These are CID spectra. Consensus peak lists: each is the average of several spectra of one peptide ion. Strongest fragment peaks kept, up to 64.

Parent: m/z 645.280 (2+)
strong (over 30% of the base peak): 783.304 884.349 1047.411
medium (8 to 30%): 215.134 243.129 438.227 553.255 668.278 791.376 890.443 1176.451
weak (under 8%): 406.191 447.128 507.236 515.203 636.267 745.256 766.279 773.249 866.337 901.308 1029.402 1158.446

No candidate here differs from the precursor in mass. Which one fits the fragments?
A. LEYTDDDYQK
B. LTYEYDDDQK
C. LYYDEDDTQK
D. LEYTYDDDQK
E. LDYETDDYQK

The answer is A. Match counts for b and y ions: 10 for A, 4 for B, 1 for C, 7 for D and 4 for E.

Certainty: very high
Annotated peaks:
- a2+, 215.13
- b2+, 243.13
- b3+, 406.19
- y3+, 438.23
- internal TDDD, 447.13
- b4+, 507.24
- y8-H2O++, 515.20
- y4+, 553.26
- p-H2O++, 636.27
- y5+, 668.28
- y6-NH3+, 766.28
- y6+, 783.30
- y7-H2O+, 866.34
- y7+, 884.35
- y8-H2O+, 1029.40
- y8+, 1047.41
- y9-H2O+, 1158.45
- y9+, 1176.45